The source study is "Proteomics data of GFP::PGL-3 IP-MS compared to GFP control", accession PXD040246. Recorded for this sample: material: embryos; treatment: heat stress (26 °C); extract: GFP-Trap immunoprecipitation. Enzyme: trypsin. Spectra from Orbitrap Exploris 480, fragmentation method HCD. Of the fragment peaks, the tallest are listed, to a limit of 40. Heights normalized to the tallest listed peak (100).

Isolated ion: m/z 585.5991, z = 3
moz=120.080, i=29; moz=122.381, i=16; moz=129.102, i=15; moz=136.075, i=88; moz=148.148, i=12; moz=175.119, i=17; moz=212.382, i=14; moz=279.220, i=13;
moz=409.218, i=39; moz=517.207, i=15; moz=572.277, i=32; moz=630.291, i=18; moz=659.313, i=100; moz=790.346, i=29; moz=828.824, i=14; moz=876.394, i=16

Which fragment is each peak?
175.119 -> y1 | 409.218 -> y3 | 572.277 -> y4 | 659.313 -> y5 | 790.346 -> y6 | 517.207 -> b4 | 630.291 -> b5 | 876.394 -> b7-H2O | 120.080 -> imm F | 136.075 -> imm Y

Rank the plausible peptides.
YTDHIYTAMSYFSR [almost certain]